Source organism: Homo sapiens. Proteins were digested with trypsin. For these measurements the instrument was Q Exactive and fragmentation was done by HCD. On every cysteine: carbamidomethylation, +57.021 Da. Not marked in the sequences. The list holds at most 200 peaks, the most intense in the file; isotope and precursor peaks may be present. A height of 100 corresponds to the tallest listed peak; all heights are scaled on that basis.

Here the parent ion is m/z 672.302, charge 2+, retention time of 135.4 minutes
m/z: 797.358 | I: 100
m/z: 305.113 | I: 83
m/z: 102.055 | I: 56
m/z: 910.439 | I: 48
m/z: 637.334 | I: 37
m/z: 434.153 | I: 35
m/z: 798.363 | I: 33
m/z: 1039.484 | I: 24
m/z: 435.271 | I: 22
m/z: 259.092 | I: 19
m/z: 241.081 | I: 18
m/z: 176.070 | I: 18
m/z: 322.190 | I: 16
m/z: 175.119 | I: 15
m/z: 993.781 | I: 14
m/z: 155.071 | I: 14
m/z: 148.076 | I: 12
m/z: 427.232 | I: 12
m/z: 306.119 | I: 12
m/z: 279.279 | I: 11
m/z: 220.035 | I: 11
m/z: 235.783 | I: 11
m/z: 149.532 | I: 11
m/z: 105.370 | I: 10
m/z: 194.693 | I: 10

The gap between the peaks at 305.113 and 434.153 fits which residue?
Spacing 129.040 -> glutamate (E), residue mass 129.043.

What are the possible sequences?
- [+27.9949]-FEELCSDLFR: 90%

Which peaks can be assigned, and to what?
102.055 immonium E, 148.076 a1, 175.119 y1, 176.070 b1, 241.081 internal-EE-H2O, 259.092 internal-EE, 305.113 b2, 306.119 b2 M+1, 322.190 y2, 434.153 b3, 435.271 y3, 637.334 y5, 797.358 y6, 798.363 y6 M+1, 910.439 y7, 1039.484 y8

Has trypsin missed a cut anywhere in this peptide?
None were missed.

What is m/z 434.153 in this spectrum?
Ion b3 is the peak at m/z 434.153: the first 3 residues (FEE), charge 1+.